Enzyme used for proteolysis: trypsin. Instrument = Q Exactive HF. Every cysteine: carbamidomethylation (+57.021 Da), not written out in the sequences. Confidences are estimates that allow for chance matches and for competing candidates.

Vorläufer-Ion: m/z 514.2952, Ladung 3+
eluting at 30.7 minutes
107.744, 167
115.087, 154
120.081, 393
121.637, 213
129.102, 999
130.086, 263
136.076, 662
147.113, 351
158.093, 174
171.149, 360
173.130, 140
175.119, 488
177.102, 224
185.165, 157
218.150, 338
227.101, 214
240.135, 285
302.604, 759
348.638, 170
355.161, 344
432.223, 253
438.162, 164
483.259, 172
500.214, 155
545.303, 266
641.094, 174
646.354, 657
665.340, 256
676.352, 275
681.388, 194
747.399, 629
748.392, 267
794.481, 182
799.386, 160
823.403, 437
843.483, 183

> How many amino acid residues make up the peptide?
Its length is 13 residues.

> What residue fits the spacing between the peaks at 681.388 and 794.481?
The observed gap, 113.093, agrees with the residue mass of leucine or isoleucine (L/I), 113.084.

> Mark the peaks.
* 175.119 = y1
* 432.223 = y3
* 545.303 = y4
* 646.354 = y5
* 747.399 = y6
* 681.388 = b6
* 794.481 = b7
* 158.093 = y1-NH3
* 171.149 = a2
* 355.161 = internal PEQ
* 483.259 = internal KPEQ

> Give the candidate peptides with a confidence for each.
VVKPEQLTTLQER 99%